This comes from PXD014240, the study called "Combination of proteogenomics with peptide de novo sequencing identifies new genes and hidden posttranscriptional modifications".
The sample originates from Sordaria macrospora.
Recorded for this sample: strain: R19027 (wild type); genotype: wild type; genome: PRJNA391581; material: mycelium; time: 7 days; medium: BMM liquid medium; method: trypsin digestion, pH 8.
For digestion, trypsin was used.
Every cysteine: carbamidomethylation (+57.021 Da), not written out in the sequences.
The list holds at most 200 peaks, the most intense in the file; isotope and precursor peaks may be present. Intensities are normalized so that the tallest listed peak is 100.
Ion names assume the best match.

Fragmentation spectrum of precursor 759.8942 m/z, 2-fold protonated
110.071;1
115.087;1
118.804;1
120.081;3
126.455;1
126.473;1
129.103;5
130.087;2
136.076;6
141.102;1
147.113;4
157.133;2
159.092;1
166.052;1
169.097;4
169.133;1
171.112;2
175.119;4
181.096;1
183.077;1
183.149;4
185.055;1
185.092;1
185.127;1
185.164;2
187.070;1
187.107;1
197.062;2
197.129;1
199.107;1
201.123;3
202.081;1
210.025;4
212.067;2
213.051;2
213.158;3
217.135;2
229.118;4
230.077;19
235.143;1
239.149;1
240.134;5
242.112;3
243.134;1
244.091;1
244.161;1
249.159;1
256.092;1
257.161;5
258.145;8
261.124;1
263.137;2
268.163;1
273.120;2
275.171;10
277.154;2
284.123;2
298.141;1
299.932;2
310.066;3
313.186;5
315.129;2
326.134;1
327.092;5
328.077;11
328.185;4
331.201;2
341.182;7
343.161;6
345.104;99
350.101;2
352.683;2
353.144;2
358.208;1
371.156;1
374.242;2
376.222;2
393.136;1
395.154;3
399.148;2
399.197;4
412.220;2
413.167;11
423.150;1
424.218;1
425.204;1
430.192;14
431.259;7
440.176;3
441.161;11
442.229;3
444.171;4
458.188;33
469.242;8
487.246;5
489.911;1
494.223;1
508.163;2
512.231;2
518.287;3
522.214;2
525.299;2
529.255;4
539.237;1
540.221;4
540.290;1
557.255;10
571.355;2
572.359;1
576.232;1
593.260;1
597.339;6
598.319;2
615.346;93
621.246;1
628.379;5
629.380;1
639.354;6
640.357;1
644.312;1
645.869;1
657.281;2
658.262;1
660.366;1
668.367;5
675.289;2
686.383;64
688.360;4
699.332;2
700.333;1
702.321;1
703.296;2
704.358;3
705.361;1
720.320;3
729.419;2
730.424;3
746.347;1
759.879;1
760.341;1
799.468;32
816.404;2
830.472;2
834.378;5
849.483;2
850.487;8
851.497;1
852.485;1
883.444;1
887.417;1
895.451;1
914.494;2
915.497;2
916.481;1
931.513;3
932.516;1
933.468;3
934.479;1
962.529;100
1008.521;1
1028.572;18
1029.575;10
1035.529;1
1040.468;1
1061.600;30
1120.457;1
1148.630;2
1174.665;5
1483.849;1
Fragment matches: 147.113 -> y1 +K; 275.171 -> y2 +Q; 374.242 -> y3 +V; 431.259 -> y4 +G; 615.346 -> y6 +PS; 686.383 -> y7 +A; 799.468 -> y8 +L; 962.529 -> y9 +Y; 1061.600 -> y10 +V; 230.077 -> b2 +DN; 345.104 -> b3 +D; 458.188 -> b4 +L; 557.255 -> b5 +V; 720.320 -> b6 +Y; 129.103 -> y1-18; 130.087 -> y1-17; 257.161 -> y2-18; 258.145 -> y2-17; 597.339 -> y6-18; 598.319 -> y6-17; 668.367 -> y7-18; 212.067 -> b2-18; 213.051 -> b2-17; 327.092 -> b3-18; 328.077 -> b3-17; 440.176 -> b4-18; 441.161 -> b4-17; 703.296 -> b6-17; 887.417 -> b8-17; 202.081 -> a2; 430.192 -> a4; 141.102 -> int AP-28; 157.133 -> int LA-28; 169.097 -> int AP; 185.092 -> int PS; 185.127 -> int LA; 185.164 -> int LV-28; 201.123 -> int DL-28; 213.158 -> int LV; 229.118 -> int DL; 235.143 -> int VY-28; 242.112 -> int PSG; 249.159 -> int YL-28; 263.137 -> int VY; 277.154 -> int YL; 328.185 -> int DLV; 341.182 -> int PSGV; 343.161 -> int NDL; 376.222 -> int LVY; 442.229 -> int NDLV; 469.242 -> int PSGVQ; 136.076 -> Imm-Y
Best match: DNDLVYLAPSGVQK (prob. 99%)
PTMs: none | Calculated mass: 1517.7726 Da | Mass error: +0.8 ppm | Bond coverage: 11 of 13 | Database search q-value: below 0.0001 | Protein: Methylthioribulose-1-phosphate dehydratase (MDE1, A0A8S8ZZ09) | Protein positions: 62-75 | Organism: Sordaria macrospora